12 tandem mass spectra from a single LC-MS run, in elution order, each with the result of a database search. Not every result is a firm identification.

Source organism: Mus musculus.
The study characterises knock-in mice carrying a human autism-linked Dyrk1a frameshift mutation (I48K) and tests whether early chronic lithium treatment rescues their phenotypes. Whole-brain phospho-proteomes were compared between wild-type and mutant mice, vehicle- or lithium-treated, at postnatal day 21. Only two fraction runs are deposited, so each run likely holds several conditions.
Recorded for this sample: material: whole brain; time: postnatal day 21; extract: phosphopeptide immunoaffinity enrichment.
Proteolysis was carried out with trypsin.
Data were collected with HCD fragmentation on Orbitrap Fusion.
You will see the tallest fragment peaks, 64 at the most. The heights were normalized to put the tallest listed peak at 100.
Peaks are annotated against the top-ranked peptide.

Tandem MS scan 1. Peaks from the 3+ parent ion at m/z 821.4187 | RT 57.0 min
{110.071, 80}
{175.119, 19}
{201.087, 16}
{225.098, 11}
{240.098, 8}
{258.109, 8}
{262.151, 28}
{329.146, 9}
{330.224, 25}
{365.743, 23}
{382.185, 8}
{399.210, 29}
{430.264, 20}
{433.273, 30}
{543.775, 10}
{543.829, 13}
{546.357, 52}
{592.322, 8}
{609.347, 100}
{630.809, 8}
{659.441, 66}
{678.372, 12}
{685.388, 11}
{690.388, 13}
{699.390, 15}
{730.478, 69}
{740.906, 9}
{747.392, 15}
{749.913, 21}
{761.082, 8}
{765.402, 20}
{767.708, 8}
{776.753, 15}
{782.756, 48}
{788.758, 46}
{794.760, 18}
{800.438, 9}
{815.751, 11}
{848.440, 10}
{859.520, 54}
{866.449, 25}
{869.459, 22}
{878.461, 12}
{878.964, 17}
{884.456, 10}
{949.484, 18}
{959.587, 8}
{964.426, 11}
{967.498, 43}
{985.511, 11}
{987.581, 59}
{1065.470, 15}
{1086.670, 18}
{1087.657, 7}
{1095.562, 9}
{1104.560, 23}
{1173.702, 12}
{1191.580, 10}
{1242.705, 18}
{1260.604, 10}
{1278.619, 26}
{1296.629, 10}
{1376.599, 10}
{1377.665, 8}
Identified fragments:
mz,ion
110.07,imm H
175.12,y1
201.09,int. AE
225.10,int. SH
240.10,int. EQ-H2O
258.11,int. EQ
262.15,y2
329.15,int. AEQ
382.19,y3-NH3
399.21,y3
433.27,b1
546.36,b2
592.32,y5-NH3
609.35,y5
659.44,b3
678.37,y6-H3PO4
690.39,b10-H2O^2+
699.39,b10^2+
730.48,b4
740.91,b11-H2O^2+
749.91,b11^2+
765.40,y7-H3PO4
788.76,precursor-H3PO4^3+
800.44,b12^2+
859.52,b5
866.45,y8-H3PO4
878.46,b14-H3PO4^2+
878.96,b14-H3PO4^2+ isotope
959.59,a6
964.43,y8
967.50,y9-H3PO4
987.58,b6
1065.47,y9
1104.56,y10-H3PO4
1191.58,y11-H3PO4
1242.71,b9-H2O
1278.62,y12-H3PO4
1376.60,y12
Putative IDs: {"[+304.2071]-QLLAEQVSSHTTSS[+79.9663]PLHSR": "high, 99%"}
Mods: a TMTpro tag on the N-terminus and phosphorylation on S14 | Matched intensity: 73% | Taxon: Mus musculus

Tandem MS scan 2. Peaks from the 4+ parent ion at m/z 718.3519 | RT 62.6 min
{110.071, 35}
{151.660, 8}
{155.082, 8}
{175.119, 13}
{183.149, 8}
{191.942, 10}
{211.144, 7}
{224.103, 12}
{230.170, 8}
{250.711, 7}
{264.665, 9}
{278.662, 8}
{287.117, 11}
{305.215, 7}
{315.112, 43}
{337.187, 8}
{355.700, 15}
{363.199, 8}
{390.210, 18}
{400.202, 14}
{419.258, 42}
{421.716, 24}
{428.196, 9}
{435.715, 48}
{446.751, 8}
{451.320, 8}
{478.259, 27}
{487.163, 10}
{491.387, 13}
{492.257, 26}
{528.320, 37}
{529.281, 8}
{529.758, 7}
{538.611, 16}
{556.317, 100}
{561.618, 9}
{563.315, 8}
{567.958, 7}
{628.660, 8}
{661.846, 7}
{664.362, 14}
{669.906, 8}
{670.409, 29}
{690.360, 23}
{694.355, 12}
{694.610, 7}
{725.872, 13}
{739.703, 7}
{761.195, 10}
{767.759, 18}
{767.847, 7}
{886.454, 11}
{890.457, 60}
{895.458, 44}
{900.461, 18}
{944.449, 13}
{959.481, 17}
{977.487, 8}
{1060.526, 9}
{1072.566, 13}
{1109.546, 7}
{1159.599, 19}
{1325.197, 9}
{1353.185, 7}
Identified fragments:
mz,ion
110.07,imm H
155.08,int. PG
175.12,y1
183.15,int. IP-CO
211.14,int. IP
278.66,b2^2+
305.22,intact tag
315.11,int. PGC[+57.0215]
355.70,b4^2+
363.20,y3
419.26,b1
428.20,int. PGC[+57.0215]I
435.72,b5^2+
492.26,b6^2+
528.32,a2
538.61,b12^3+
556.32,b2
563.32,y5
661.85,b9^2+
664.36,y6
690.36,b10^2+
725.87,y14-H3PO4^2+
890.46,y8
895.46,y17-H3PO4^2+
944.45,y17^2+
959.48,y9-H3PO4
1060.53,y20-H3PO4^2+
1072.57,y10-H3PO4
1159.60,y11-H3PO4
Putative IDs: {"[+304.2071]-NHPGC[+57.0215]IPLEGPHSIS[+79.9663]PETTVTSR": "fairly high, 95%"}
Mods: a TMTpro tag on the N-terminus, carbamidomethylation on C5 and phosphorylation on S15 | Matched intensity: 63% | Taxon: Mus musculus

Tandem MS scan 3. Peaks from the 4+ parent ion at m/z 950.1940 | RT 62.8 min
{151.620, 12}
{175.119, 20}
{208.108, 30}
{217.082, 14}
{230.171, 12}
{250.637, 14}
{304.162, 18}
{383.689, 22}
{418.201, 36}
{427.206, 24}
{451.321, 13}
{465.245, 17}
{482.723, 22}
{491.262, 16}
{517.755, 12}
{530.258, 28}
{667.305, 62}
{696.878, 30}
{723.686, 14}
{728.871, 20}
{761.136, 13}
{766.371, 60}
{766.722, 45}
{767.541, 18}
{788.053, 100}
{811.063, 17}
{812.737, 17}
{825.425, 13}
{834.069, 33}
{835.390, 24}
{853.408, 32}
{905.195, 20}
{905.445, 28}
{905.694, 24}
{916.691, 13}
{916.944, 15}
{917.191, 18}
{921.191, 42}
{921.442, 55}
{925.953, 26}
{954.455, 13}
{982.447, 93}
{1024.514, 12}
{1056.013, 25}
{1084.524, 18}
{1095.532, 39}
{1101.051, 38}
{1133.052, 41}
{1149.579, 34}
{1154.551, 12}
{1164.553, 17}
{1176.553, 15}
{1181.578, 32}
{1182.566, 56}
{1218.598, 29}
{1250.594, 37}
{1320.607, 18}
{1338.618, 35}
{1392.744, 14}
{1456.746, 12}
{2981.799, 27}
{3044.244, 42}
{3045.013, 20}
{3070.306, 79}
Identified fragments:
mz,ion
175.12,y1
217.08,int. SE
304.16,y2
465.25,b1
530.26,y4
667.31,b3
696.88,y9-CH4SO^2+
728.87,y9^2+
766.37,b4
788.05,y17^3+
835.39,b5-H2O
853.41,b5
916.94,y12-H2O^2+
925.95,y12^2+
954.46,a6
982.45,b6
1056.01,y14^2+
1084.52,y15^2+
1095.53,b7
1101.05,y16-CH4SO^2+
1133.05,y16^2+
1149.58,y17-CH4SO^2+
1164.55,b8-H2O
1181.58,y17^2+
1182.57,b8
1338.62,b10-H3PO4
1392.74,y9-CH4SO
1456.75,y9
Putative IDs: {"[+304.2071]-C[+57.0215]SDVSELSSS[+79.9663]PPGPYHQEPYM[+15.9949]SK[+304.2071]PEER": "fairly high, 90%", "[+304.2071]-C[+57.0215]SDVSELSS[+79.9663]SPPGPYHQEPYM[+15.9949]SK[+304.2071]PEER": "very low, 10%"}
The fragments leave the site open.
Mods: a TMTpro tag on the N-terminus, carbamidomethylation on C1, phosphorylation on S10, oxidation on M21 and a TMTpro tag on K23 | Matched intensity: 52% | Taxon: Mus musculus

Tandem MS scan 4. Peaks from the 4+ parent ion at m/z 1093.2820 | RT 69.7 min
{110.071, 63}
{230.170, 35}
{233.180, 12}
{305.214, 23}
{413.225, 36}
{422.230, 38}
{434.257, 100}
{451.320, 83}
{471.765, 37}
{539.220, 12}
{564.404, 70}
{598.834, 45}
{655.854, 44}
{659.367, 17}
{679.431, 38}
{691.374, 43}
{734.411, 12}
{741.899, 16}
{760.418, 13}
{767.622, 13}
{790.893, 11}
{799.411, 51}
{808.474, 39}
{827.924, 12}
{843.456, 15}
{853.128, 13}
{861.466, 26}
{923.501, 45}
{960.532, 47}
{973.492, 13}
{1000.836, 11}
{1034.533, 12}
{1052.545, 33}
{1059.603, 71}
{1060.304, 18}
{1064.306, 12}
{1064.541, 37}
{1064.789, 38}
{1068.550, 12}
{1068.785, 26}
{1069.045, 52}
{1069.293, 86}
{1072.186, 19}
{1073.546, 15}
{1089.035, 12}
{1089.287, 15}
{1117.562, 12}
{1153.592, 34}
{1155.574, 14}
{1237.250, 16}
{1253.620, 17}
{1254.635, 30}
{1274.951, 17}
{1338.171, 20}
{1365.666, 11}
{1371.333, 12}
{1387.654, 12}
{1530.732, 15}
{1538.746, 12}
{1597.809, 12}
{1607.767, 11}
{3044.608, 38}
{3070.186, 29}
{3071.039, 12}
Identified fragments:
mz,ion
110.07,imm H
305.21,intact tag
434.26,b1
451.32,y1
564.40,y2
598.83,b8^2+
655.85,b9^2+
659.37,b3
679.43,y3
691.37,b10^2+
741.90,b11^2+
760.42,b4
790.89,b12-NH3^2+
799.41,b12^2+
808.47,y4
827.92,b13^2+
843.46,b5-H2O
861.47,b5
923.50,y5
960.53,b6
1034.53,y6-H2O
1052.55,y6
1059.60,b7
1068.79,precursor-H3PO4^4+
1069.05,precursor-H3PO4^4+ isotope
1069.29,precursor-H3PO4^4+ 2nd isotope
1089.04,precursor-NH3^4+
1089.29,precursor-NH3^4+ isotope
1153.59,y7
1254.64,y8
1338.17,y19-H3PO4^2+
1538.75,y23-H3PO4^2+
1597.81,b12
Putative IDs: {"[+304.2071]-EPQTTVVHNATDGIK[+304.2071]GS[+79.9663]TESC[+57.0215]NTTTEDEDLK[+304.2071]": "very low, 35%", "[+304.2071]-EPQTTVVHNATDGIK[+304.2071]GSTES[+79.9663]C[+57.0215]NTTTEDEDLK[+304.2071]": "very low, 35%", "[+304.2071]-EPQTTVVHNATDGIK[+304.2071]GST[+79.9663]ESC[+57.0215]NTTTEDEDLK[+304.2071]": "very low, 15%", "[+304.2071]-EPQTTVVHNATDGIK[+304.2071]GSTESC[+57.0215]NT[+79.9663]TTEDEDLK[+304.2071]": "very low, 10%"}
The fragments leave the site open.
Taxon: Mus musculus

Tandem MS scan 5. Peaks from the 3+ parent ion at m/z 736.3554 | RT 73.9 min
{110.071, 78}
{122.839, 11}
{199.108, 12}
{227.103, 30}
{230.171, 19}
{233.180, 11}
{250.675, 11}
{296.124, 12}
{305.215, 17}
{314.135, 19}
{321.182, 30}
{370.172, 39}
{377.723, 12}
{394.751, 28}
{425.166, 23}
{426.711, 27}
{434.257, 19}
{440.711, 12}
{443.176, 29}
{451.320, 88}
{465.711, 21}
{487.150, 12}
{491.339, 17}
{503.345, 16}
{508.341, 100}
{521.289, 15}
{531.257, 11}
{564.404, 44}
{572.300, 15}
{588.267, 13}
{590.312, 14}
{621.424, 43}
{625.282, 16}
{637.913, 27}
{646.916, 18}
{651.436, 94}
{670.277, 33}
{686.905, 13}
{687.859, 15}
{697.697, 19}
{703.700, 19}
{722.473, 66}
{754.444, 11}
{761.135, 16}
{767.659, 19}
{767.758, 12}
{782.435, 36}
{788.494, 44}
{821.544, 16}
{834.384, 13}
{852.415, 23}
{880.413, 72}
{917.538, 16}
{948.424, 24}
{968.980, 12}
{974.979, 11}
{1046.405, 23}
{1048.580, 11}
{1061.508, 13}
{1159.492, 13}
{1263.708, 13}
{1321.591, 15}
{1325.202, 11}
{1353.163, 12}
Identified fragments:
mz,ion
110.07,imm H
305.22,intact tag
394.75,y4^2+
434.26,b1
451.32,y1
521.29,b2
564.40,y2
590.31,b3-H3PO4
651.44,y3
670.28,b3-H2O
703.70,precursor-H3PO4^3+
788.49,y4
834.38,b5-H3PO4
917.54,y5
948.42,b6-H3PO4
1046.41,b6
1048.58,y6
1061.51,b7-H3PO4
1159.49,b7
1321.59,b9-H3PO4
Putative IDs: {"[+304.2071]-ESS[+79.9663]DENLMEHSLK[+304.2071]": "fairly high, 95%"}
Mods: a TMTpro tag on the N-terminus, phosphorylation on S3 and a TMTpro tag on K13 | Matched intensity: 39% | Taxon: Mus musculus

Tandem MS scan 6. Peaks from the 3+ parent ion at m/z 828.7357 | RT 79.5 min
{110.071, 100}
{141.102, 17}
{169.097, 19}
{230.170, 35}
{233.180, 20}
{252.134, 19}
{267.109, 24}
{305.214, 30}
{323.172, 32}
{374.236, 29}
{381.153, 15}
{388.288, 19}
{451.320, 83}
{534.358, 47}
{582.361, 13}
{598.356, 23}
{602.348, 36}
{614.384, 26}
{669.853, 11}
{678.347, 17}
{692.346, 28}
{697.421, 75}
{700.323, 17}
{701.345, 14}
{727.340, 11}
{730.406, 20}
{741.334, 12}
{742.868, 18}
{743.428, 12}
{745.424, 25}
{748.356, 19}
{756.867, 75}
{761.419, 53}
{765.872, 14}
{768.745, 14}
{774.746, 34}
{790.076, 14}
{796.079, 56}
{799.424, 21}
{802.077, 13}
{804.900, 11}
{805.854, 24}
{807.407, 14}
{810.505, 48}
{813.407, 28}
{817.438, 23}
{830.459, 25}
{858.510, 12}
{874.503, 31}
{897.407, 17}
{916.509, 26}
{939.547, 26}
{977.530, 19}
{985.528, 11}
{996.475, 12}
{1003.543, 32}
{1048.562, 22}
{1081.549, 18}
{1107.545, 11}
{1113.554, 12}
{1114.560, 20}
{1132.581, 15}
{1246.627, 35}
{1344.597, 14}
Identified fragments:
mz,ion
110.07,imm H
267.11,int. HE
305.21,intact tag
381.15,int. ENH
451.32,y1
534.36,y2-CH4SO
598.36,y2
602.35,b3-H3PO4
692.35,y8^2+
697.42,y3-CH4SO
700.32,b3
730.41,b5-H3PO4
741.33,b11^2+
756.87,b12-H3PO4^2+
761.42,y3
796.08,precursor-H3PO4^3+
805.85,b12^2+
807.41,precursor-CH4SO^3+
810.51,y4-CH4SO
813.41,b13-H3PO4^2+
817.44,b6-H3PO4
874.50,y4
897.41,b6-H2O
916.51,b7-H3PO4
939.55,y5-CH4SO
985.53,y5-H2O
996.48,b7-H2O
1003.54,y5
1132.58,b9-H3PO4
1246.63,b10-H3PO4
1344.60,b10
Putative IDs: {"[+304.2071]-S[+79.9663]LDGASVSENHEIYM[+15.9949]K[+304.2071]": "high, 99%"}
Mods: a TMTpro tag on the N-terminus, phosphorylation on S1, oxidation on M15 and a TMTpro tag on K16 | Matched intensity: 63%

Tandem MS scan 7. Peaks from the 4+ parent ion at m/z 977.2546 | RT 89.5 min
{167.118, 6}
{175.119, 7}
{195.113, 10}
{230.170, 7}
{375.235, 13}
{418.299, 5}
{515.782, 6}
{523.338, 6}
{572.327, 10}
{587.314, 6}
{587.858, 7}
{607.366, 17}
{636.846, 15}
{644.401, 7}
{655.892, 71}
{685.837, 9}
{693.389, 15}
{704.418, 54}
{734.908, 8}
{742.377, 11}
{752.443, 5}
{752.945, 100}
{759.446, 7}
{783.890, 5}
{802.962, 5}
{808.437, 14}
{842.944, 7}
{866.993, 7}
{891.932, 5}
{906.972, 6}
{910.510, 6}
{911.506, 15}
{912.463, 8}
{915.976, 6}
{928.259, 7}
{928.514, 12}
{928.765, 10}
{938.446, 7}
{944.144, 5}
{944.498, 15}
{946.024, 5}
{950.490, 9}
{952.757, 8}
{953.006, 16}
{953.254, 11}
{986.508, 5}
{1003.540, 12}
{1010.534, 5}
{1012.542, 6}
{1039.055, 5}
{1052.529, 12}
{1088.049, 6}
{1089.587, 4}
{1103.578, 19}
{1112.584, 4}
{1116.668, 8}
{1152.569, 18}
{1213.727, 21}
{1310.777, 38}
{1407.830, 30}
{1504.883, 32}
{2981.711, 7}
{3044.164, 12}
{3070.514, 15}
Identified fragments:
mz,ion
167.12,int. PP-CO
175.12,y1
195.11,int. PP
375.24,y3
515.78,b4-H3PO4^2+
572.33,b5-H3PO4^2+
587.31,y5
607.37,y8^2+
636.85,b6-H3PO4^2+
655.89,y9^2+
685.84,b6^2+
693.39,b7-H3PO4^2+
704.42,y10^2+
742.38,b7^2+
752.95,y11^2+
783.89,b8-H2O^2+
808.44,b9-H3PO4^2+
891.93,b10-H2O^2+
915.98,b11-H3PO4^2+
946.02,y15^2+
952.76,precursor-H3PO4^4+
953.01,precursor-H3PO4^4+ isotope
953.25,precursor-H3PO4^4+ 2nd isotope
1052.53,b14-H3PO4^2+
1088.05,b15-H3PO4^2+
1116.67,y7
1152.57,b16-H3PO4^2+
1213.73,y8
1310.78,y9
1407.83,y10
1504.88,y11
Putative IDs: {"[+304.2071]-S[+79.9663]K[+304.2071]GS[+79.9663]LEITESQSADAEPPPPPK[+304.2071]PDLSR": "high, 99%"}
Mods: a TMTpro tag on the N-terminus, phosphorylation on S1, a TMTpro tag on K2, phosphorylation on S4 and a TMTpro tag on K22 | Matched intensity: 69% | Taxon: Mus musculus

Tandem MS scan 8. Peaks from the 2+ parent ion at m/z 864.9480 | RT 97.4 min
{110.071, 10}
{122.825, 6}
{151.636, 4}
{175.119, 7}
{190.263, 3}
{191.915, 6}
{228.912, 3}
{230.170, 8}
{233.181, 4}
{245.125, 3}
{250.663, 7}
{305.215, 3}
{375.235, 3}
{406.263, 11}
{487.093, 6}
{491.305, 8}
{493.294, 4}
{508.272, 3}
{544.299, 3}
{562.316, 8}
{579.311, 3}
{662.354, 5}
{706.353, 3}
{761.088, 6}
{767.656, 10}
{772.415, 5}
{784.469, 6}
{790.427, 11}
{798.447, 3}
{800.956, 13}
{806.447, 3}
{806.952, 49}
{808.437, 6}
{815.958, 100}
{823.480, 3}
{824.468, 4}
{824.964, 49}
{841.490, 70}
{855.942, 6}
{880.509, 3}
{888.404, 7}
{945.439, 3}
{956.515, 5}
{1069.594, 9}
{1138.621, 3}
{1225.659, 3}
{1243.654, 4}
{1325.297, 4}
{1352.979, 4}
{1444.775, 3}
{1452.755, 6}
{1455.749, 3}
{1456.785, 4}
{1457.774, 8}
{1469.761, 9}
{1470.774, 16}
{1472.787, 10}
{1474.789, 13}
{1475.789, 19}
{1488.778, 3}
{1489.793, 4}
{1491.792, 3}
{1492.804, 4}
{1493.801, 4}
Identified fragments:
mz,ion
175.12,y1
245.13,y2-NH3
305.22,intact tag
375.24,y3
406.26,b1
493.29,b2
562.32,b3-H3PO4
784.47,y8
790.43,b5-H3PO4
815.96,precursor-H3PO4^2+
823.48,y9-H2O
824.47,y9-NH3
841.49,y9
855.94,precursor-H2O^2+
888.40,b5
956.52,y10
1069.59,y11
1138.62,y12-H3PO4
1225.66,y13-H3PO4
1456.79,b13-H3PO4
Putative IDs: {"[+304.2071]-TSS[+79.9663]LDGPAAAVLSR": "high, 98%"}
Mods: a TMTpro tag on the N-terminus and phosphorylation on S3 | Matched intensity: 44% | Taxon: Mus musculus

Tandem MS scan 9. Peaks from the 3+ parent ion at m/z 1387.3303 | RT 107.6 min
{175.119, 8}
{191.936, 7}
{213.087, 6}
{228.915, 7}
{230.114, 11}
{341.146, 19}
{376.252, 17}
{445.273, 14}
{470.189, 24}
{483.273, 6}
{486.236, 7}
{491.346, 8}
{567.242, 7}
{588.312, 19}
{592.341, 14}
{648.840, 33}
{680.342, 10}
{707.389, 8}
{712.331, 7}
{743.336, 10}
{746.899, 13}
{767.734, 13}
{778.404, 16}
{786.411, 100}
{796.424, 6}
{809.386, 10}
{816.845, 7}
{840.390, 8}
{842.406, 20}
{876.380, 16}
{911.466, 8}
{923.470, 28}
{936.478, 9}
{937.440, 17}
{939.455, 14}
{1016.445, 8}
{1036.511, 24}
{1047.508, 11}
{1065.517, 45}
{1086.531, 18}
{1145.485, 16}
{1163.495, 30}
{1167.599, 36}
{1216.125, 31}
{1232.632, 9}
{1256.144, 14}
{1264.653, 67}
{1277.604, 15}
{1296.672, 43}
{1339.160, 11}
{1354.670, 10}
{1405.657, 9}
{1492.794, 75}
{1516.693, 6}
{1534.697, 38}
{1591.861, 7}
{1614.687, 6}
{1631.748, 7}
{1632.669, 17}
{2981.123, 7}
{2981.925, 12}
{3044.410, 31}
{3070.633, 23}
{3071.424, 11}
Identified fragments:
mz,ion
175.12,y1
213.09,int. PD
230.11,int. QT
341.15,int. PDQ
376.25,b1
445.27,b2-H3PO4
470.19,int. EPDQ
486.24,int. PPYQ
567.24,int. PDQEP
588.31,y5
592.34,b3-H3PO4
648.84,y11^2+
680.34,int. PPPPYQ
707.39,int. PVPIYH
712.33,int. PPPYQE
743.34,int. PPYQEQ
746.90,y13^2+
778.40,b5-H3PO4
786.41,y7
876.38,b5
923.47,y8
936.48,b7-H3PO4
1016.45,b7-H2O
1065.52,b8-H3PO4
1086.53,y9
1145.49,b8-H2O
1163.50,b8
1167.60,y20^2+
1216.13,y21^2+
1256.14,y22-NH3^2+
1264.65,y22^2+
1277.60,b10-H3PO4
1296.67,y11
1354.67,precursor-H3PO4^3+
1405.66,b11-H3PO4
1492.79,y13
1534.70,b12-H3PO4
1591.86,y14
1631.75,b13-H3PO4
1632.67,b12
Putative IDs: {"[+304.2071]-AS[+79.9663]FGEGTEPDQEPPPPYQEQVPVPIYHPTPSQTR": "high, 99%"}
Mods: a TMTpro tag on the N-terminus and phosphorylation on S2 | Matched intensity: 76% | Taxon: Mus musculus

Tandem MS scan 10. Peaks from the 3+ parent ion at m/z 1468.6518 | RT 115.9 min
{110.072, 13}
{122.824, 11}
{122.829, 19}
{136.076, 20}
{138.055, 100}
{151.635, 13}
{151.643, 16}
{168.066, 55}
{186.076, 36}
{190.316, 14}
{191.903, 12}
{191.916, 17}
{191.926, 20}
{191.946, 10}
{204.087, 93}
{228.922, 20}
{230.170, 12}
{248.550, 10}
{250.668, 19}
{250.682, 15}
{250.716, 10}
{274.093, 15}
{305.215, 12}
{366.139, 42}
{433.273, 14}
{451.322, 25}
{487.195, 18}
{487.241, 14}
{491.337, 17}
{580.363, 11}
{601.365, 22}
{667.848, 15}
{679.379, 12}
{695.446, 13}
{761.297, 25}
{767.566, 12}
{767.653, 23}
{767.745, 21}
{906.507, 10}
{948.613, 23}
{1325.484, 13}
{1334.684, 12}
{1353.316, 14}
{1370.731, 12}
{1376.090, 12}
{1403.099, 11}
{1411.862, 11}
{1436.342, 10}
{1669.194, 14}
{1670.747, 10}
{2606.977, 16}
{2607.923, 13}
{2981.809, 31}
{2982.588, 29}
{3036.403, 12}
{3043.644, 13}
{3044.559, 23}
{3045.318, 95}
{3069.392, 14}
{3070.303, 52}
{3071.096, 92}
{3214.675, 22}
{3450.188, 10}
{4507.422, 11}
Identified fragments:
mz,ion
110.07,imm H
136.08,imm Y
305.22,intact tag
451.32,y1
580.36,y2
667.85,b10^2+
679.38,b3
906.51,b6
1334.68,b10
Putative IDs: {"[+304.2071]-C[+57.0215]TIAGVAYGHVPEPEDYGC[+57.0215]SPDEWQSS[+79.9663]QFGDEK[+304.2071]": "very low, 15%", "[+304.2071]-C[+57.0215]TIAGVAYGHVPEPEDYGC[+57.0215]SPDEWQS[+79.9663]SQFGDEK[+304.2071]": "very low, 15%", "[+304.2071]-C[+57.0215]TIAGVAYGHVPEPEDYGC[+57.0215]S[+79.9663]PDEWQSSQFGDEK[+304.2071]": "very low, 15%", "[+304.2071]-C[+57.0215]TIAGVAYGHVPEPEDY[+79.9663]GC[+57.0215]SPDEWQSSQFGDEK[+304.2071]": "very low, 10%"}
The fragments leave the site open.

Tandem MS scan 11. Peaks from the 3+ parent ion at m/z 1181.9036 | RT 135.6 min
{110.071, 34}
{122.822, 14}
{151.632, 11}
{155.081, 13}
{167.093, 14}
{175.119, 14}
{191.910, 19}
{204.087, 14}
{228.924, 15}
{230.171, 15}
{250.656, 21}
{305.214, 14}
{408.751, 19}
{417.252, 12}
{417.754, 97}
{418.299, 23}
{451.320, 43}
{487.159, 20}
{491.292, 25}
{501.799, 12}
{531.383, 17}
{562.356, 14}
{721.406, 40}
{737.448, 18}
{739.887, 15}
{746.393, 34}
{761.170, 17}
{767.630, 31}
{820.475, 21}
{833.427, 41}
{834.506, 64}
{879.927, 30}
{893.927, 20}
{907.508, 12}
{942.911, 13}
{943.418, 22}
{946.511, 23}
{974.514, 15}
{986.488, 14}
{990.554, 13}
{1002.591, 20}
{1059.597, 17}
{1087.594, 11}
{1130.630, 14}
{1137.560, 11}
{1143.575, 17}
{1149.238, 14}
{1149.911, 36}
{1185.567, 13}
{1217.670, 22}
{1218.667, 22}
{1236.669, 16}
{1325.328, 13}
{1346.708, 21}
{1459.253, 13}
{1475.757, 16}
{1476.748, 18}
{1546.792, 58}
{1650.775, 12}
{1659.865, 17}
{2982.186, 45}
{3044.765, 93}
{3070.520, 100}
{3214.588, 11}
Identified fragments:
mz,ion
110.07,imm H
175.12,y1
305.21,intact tag
418.30,b1
531.38,b2
746.39,y6
833.43,y7
893.93,b15-H3PO4^2+
942.91,b15^2+
943.42,b15^2+ isotope
946.51,y8
974.51,b7-H3PO4
1059.60,y9
1087.59,b8-H3PO4
1130.63,y10
1149.24,precursor-H3PO4^3+
1185.57,b8
1217.67,y11
1218.67,y11 isotope
1346.71,y12
1475.76,y13
1476.75,y13 isotope
1546.79,y14
1659.87,y15
Putative IDs: {"[+304.2071]-LLGSS[+79.9663]DDLSSDSEGHIAEESALLSPQQAFR": "low, 60%", "[+304.2071]-LLGS[+79.9663]SDDLSSDSEGHIAEESALLSPQQAFR": "low, 40%"}
The fragments leave the site open.
Taxon: Mus musculus

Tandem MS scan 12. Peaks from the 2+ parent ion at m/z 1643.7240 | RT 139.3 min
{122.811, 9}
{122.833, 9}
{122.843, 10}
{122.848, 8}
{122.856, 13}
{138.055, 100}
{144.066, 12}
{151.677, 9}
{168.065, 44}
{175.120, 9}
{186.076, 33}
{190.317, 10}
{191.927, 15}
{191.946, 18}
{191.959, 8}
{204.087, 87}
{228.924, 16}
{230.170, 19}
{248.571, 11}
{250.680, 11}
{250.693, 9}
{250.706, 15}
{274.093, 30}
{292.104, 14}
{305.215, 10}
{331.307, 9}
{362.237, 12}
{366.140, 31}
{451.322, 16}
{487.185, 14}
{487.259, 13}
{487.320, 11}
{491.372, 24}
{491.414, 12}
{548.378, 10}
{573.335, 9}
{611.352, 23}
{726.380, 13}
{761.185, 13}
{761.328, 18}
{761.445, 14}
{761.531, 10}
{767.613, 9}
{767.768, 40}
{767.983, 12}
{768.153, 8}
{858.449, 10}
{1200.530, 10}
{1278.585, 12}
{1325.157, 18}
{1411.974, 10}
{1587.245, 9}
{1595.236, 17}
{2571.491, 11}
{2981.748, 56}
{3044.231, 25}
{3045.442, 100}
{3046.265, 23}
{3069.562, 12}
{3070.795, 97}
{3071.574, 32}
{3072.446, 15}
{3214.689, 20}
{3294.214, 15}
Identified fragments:
mz,ion
305.22,intact tag
362.24,b1
573.34,b4
611.35,y2
726.38,y3
858.45,b7
Putative IDs: {"[+304.2071]-GGPGPGMMC[+57.0215]GAVS[+79.9663]DLLSDTEEDDK[+304.2071]C[+57.0215]": "medium, 70%", "[+304.2071]-GGPGPGMMC[+57.0215]GAVSDLLS[+79.9663]DTEEDDK[+304.2071]C[+57.0215]": "very low, 20%"}
The fragments leave the site open.
Taxon: Mus musculus